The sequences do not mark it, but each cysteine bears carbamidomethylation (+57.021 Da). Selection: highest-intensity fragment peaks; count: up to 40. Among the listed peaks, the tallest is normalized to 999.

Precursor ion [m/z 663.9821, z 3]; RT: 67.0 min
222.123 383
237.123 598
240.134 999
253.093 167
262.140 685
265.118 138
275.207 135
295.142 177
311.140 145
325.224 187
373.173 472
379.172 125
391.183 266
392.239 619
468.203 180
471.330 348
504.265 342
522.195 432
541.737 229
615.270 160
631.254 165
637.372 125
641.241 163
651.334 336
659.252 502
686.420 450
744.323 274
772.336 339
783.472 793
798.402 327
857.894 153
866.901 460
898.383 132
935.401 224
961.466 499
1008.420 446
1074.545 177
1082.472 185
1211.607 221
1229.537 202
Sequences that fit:
1) EKPGDHDHIYFFLEDK: confident
Formula: C92H128N22O28; Precursor error: -1.2 ppm; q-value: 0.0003; Protein: Hemopexin (hpxb, A0A1S3MVQ2); Residues: 109-124; Precursor neutral mass: 1988.924 Da
Fragment ions: 240.134 -> b2-18 | 262.140 -> y2 | 373.173 -> y3-18 | 391.183 -> y3 | 504.265 -> y4 | 522.195 -> internal PGDHD | 651.334 -> y5 | 659.252 -> internal PGDHDH | 798.402 -> y6 | 857.894 -> y14-18^2 | 866.901 -> y14^2 | 898.383 -> b8-18 | 961.466 -> y7 | 1074.545 -> y8 | 1211.607 -> y9

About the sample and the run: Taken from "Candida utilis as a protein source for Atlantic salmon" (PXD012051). The sample under study is from Salmo salar. The proteins underwent trypsin digestion. Instrument | Q Exactive.